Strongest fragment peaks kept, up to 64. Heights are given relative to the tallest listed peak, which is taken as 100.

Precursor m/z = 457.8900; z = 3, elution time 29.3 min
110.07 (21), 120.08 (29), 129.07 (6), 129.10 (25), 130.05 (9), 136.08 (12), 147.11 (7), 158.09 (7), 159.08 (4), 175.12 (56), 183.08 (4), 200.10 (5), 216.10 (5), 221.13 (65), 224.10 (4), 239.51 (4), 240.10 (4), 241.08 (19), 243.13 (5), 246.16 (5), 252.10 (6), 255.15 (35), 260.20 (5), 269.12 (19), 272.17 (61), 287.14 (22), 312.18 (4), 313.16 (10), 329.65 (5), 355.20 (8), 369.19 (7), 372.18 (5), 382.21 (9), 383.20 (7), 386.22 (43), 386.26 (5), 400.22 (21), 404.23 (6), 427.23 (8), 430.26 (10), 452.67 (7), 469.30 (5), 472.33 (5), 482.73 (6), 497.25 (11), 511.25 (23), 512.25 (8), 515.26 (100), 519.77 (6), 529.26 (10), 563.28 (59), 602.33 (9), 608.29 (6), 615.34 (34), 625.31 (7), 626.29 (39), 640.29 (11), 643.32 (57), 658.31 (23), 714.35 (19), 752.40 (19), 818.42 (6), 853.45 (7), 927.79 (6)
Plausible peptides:
#1 QSALEEAQQ(deam)NPR 98%
Modifications: deamidation on Q9; Theoretical neutral mass: 1370.6426 Da; Precursor mass error: +4.0 ppm; Explained intensity: 56%; Backbone bonds with an ion: 10 of 11; From protein: SPARC-related modular calcium-binding protein 1 (SMOC1, Q9H4F8); Protein's organism: Homo sapiens; Order not fixed by the main ion series: Q1-S2
Assignments:
515.26 y4
272.17 y2
643.32 y5
175.12 y1
386.22 y3
626.29 y5-NH3
255.15 y2-NH3
511.25 b5-H2O
658.31 b6
287.14 b3
400.22 b4
714.35 y6
269.12 b3-H2O
640.29 b6-H2O
497.25 y4-H2O
529.26 b5
382.21 b4-H2O
383.20 b4-NH3
369.19 y3-NH3
158.09 y1-NH3
216.10 b2
200.10 int AQ
372.18 int LEE
243.13 int LE
159.08 int SA

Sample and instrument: The sample was obtained from Homo sapiens. For digestion, trypsin was used. Fragmentation = HCD.